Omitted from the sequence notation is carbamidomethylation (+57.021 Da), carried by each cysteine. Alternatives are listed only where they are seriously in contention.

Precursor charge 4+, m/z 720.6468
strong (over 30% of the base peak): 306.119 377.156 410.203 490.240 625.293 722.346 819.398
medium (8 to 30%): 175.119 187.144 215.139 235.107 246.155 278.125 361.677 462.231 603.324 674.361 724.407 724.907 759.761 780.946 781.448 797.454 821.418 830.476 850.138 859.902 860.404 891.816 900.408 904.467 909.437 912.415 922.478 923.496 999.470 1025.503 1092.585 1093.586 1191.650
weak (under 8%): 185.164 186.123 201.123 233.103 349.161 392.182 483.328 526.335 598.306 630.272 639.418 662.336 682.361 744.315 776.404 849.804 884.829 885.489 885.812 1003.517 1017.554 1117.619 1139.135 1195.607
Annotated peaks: y1+ 175.119, y5+ 682.361, y7+ 912.415, y8+ 1025.503, y10+ 1195.607, y10++ 598.306, y12++ 662.336, b2+ 215.139, b10+ 1117.619, a2+ 187.144
Best candidate: TIFAQLKTVDVLINGAGILDDHQIER (0.90)
Mass error: +1.0 ppm
Intensity explained: 9%
Precursor neutral mass: 2878.558 Da

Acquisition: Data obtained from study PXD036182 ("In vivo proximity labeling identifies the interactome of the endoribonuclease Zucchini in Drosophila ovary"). Sample: Drosophila melanogaster. Conditions of this sample: material: ovary; genotype: transgenic Zucchini-TurboID; treatment: bait: Zucchini-TurboID; extract: streptavidin-enriched biotinylated peptides. The peptides come from proteins digested with trypsin. The fragmentation method was HCD, and the measurements were made on Orbitrap Eclipse.